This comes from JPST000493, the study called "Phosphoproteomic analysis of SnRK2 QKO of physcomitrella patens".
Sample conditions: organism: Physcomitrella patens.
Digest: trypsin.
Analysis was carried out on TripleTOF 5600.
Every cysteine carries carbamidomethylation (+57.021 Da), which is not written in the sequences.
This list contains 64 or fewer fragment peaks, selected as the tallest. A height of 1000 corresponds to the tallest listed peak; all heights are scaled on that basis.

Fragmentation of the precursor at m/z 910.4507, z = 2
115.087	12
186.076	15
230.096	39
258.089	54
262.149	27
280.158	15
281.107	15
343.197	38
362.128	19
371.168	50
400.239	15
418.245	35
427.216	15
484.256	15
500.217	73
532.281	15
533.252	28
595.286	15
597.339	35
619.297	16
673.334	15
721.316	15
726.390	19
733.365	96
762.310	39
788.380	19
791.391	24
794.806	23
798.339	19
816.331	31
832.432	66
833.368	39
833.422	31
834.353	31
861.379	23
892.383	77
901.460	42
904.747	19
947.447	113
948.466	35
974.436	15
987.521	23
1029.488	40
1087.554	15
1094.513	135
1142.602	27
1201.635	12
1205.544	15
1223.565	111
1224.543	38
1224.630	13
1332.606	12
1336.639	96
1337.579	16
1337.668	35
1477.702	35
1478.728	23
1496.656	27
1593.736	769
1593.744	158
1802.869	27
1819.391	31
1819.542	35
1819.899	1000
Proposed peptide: LIPCLEFDVNSNGVSR - 0.99
PTMs: only the fixed ones
Calculated mass: 1818.8934 Da
Error: -3.6 ppm
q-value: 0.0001
Order not fixed by the main ion series: N10-S11, G13-V14, S15-R16
Labelled peaks:
int. PC-CO 230.096
int. PC 258.089
y_2 262.149
y_4 418.245
b_4 484.256
int. PCLE 500.217
y_5 532.281
b_5 597.339
b_6 726.390
y_7 733.365
int. PCLEFD 762.310
y_14-H2O^2 788.380
y_8 832.432
p-H2O^2 901.460
y_9 947.447
b_9 1087.554
y_10 1094.513
y_11-H2O 1205.544
y_11 1223.565
y_12 1336.639
y_13 1496.656
y_14 1593.736
p 1819.899